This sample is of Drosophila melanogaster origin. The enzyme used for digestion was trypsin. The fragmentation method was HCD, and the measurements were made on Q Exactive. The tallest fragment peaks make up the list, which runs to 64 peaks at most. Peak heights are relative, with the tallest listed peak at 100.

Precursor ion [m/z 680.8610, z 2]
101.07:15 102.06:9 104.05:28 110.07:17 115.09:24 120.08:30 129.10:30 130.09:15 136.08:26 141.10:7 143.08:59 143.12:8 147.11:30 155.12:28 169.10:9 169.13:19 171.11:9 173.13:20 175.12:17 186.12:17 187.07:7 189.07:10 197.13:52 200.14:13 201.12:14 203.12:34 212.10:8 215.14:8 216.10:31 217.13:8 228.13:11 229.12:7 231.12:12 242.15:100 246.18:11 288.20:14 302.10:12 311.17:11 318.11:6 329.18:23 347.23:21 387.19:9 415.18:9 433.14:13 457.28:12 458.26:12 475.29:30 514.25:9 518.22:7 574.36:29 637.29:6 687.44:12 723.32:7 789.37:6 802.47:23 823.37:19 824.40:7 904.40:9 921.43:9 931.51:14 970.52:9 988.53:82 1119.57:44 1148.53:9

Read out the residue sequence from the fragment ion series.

The neutral mass is 1359.707 Da for the 2+ precursor at m/z 680.8610.

The y ions, taken from the C-terminus, build up from water plus a proton (19.018):
y1 147.11: +128.09 = K
y2 246.18: +99.07 = V
y3 347.23: +101.05 = T
y4 475.29: +128.06 = Q
y5 574.36: +99.07 = V
y6 687.44: +113.08 = L/I
y7 802.47: +115.03 = D
y8 931.51: +129.04 = E
y9 988.53: +57.02 = G
y10 1119.57: +131.04 = M
The whole peptide (MH+) lies 241.14 above the last y ion, matching maybe L/I + Q; order not shown

b ions, from the N-terminus, starting at a proton (1.007):
b2 143.08: +142.07 = maybe A + A
b3 242.15: +99.07 = V

That gives [142.07 Da]VMGEDLVQTVK; these steps do not settle the rest. L = Leu or Ile.

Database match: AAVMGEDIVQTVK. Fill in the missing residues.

142.07: AA, 142.074 by calculation
The whole peptide comes to 1359.707 Da, against 1359.707 measured.

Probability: 99%
Annotation: {"y1": 147.11, "y2": 246.18, "y3": 347.23, "y4": 475.29, "y5": 574.36, "y6": 687.44, "y7": 802.47, "y8": 931.51, "y9": 988.53, "y10": 1119.57, "b2": 143.08, "b3": 242.15, "y1-H2O": 129.10, "y1-NH3": 130.09, "y4-H2O": 457.28, "y4-NH3": 458.26, "y9-H2O": 970.52, "a2": 115.09, "internal AV-CO": 143.12, "internal AV": 171.11, "internal TV-CO": 173.13, "internal GE": 187.07, "internal MG": 189.07, "internal VQ-CO": 200.14, "internal TV": 201.12, "internal VM-CO": 203.12, "internal VQ": 228.13, "internal DI": 229.12, "internal VM": 231.12, "internal GED": 302.10, "internal VQT-H2O": 311.17, "internal MGE": 318.11, "internal VQT": 329.18, "internal GEDI": 415.18, "internal MGED": 433.14, "immonium Q": 101.07, "immonium E": 102.06, "immonium M": 104.05}